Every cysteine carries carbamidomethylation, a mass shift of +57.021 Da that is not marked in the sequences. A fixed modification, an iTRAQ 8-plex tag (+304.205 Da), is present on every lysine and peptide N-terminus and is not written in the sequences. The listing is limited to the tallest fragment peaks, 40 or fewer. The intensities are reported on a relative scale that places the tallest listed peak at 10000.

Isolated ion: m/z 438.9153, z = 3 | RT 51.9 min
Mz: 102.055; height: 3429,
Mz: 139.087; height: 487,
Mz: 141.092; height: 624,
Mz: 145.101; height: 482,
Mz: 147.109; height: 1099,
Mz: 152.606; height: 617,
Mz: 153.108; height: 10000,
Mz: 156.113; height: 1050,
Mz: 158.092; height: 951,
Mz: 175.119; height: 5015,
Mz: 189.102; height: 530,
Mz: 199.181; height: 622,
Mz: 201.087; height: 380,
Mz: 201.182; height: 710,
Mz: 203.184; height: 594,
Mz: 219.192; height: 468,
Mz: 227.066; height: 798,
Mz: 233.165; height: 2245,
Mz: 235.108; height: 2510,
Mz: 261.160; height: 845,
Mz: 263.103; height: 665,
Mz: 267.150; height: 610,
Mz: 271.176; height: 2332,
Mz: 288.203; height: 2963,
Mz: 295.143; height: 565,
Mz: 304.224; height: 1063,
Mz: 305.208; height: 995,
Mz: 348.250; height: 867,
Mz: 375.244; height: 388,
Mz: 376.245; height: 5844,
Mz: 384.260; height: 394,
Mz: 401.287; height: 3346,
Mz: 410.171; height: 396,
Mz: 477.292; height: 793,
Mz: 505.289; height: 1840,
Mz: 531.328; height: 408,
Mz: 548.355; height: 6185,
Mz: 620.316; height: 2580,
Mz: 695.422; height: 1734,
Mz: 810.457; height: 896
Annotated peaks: 102.055 [imm E] | 158.092 [y1-NH3] | 175.119 [y1] | 233.165 [internal FI-CO] | 235.108 [internal N(deam)F-CO] | 261.160 [internal FI] | 263.103 [internal N(deam)F] | 267.150 [internal FF-CO] | 271.176 [y2-NH3] | 288.203 [y2] | 295.143 [internal FF] | 348.250 [a1] | 376.245 [b1] | 384.260 [y3-NH3] | 401.287 [y3] | 410.171 [internal N(deam)FF] | 477.292 [a2] | 505.289 [b2] | 531.328 [y4-NH3] | 548.355 [y4] | 620.316 [b3] | 695.422 [y5] | 810.457 [y6]
Peptide: AEN(deam)FFILR (99%)
Modifications: deamidation on N3; Formula: C55[13C]7H95N14[15N]O16; Calculated monoisotopic mass: 1313.7286 Da; Precursor mass error: -3.5 ppm; Explained intensity: 69%; Bonds covered: 7 of 7; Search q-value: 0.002

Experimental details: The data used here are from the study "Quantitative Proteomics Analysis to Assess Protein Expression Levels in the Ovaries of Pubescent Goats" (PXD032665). Sampled organism(s): Capra hircus. The sample: strain: Anhui white goat; material: ovary; itraq mix: prepubertal and pubertal ovaries. The enzyme used for digestion was trypsin. The mass spectrometer used for acquisition was Q Exactive HF.